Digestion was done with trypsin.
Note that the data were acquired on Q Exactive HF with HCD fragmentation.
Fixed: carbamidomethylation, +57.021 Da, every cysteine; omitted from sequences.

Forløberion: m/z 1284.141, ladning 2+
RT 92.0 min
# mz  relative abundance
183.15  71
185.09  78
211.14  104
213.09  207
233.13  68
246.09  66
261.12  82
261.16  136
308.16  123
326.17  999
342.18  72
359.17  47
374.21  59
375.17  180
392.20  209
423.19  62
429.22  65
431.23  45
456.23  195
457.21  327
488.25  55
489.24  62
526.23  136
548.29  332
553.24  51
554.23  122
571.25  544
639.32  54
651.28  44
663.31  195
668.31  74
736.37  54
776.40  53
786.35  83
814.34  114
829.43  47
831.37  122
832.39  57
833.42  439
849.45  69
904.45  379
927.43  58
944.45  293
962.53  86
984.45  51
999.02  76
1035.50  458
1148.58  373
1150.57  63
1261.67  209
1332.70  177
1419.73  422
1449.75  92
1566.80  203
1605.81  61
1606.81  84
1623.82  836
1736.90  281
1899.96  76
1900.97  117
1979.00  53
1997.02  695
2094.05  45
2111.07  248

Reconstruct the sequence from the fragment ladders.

Taking the precursor at m/z 1284.141 with its charge of 2+, we get a neutral mass of 2566.267 Da.

The y series goes from the C-terminus, and its starting value is water plus a proton (19.018):
y2 261.16: +242.14 = maybe E + L/I, or K + N; order not shown
y3 392.20: +131.04 = M
y ion 548.29: +156.09 = maybe R, or G + V; order not shown
y ion 663.31: +115.02 = D
y ion 776.40: +113.09 = L/I
y ion 833.42: +57.02 = G
y ion 904.45: +71.03 = A
y ion 1035.50: +131.05 = M
y ion 1148.58: +113.08 = L/I
y ion 1261.67: +113.09 = L/I
y ion 1332.70: +71.03 = A
y ion 1419.73: +87.03 = S
y ion 1566.80: +147.07 = F
y ion 1623.82: +57.02 = G
y ion 1736.90: +113.08 = L/I
y ion 1899.96: +163.06 = Y
y ion 1997.02: +97.06 = P
y ion 2111.07: +114.05 = N
Beyond the last y ion, up to the whole peptide (MH+): 456.20 = a gap, left open

b fragments, read from the N-terminus, starting with one proton (1.007):
b2 213.09: +212.08 = maybe D + P; order not shown
b3 326.17: +113.08 = L/I
b4 457.21: +131.04 = M
b5 571.25: +114.04 = N
b6 668.31: +97.06 = P
b7 831.37: +163.06 = Y
b8 944.45: +113.08 = L/I

Sequence with mass gaps: [gap 212.08]LMNPYLGFSALLMAGLD[gap 156.09]M[gap 242.14]. Any L could be I.

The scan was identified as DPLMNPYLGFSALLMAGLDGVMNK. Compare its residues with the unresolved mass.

Gap 212.08 -> DP (212.080)
Gap 156.09 -> GV (156.090)
Gap 242.14 -> NK (242.138)
The peptide's calculated mass is 2566.263 Da.

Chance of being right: 0.99
Ion assignments: 183.15 -> internal PL-CO, 185.09 -> a2, 211.14 -> internal PL, 213.09 -> b2, 233.13 -> internal PY-CO, 246.09 -> internal MN, 261.12 -> internal PY, 261.16 -> y2, 308.16 -> b3-H2O, 326.17 -> b3, 342.18 -> internal PLM, 359.17 -> internal LMN, 374.21 -> internal PYL, 375.17 -> y3-NH3, 392.20 -> y3, 429.22 -> a4, 431.23 -> internal PYLG, 456.23 -> internal PLMN, 457.21 -> b4, 488.25 -> internal NPYL, 548.29 -> y5, 553.24 -> b5-H2O, 554.23 -> b5-NH3, 571.25 -> b5, 651.28 -> b6-NH3, 663.31 -> y6, 668.31 -> b6, 776.40 -> y7, 814.34 -> b7-NH3, 831.37 -> b7, 833.42 -> y8, 904.45 -> y9, 927.43 -> b8-NH3, 944.45 -> b8, 984.45 -> b9-NH3, 999.02 -> y19^2+, 1035.50 -> y10, 1148.58 -> y11, 1261.67 -> y12, 1332.70 -> y13, 1419.73 -> y14, 1566.80 -> y15, 1605.81 -> y16-H2O, 1606.81 -> y16-H2O isotope, 1623.82 -> y16, 1736.90 -> y17, 1899.96 -> y18, 1900.97 -> y18 isotope, 1979.00 -> y19-H2O, 1997.02 -> y19, 2094.05 -> y20-NH3, 2111.07 -> y20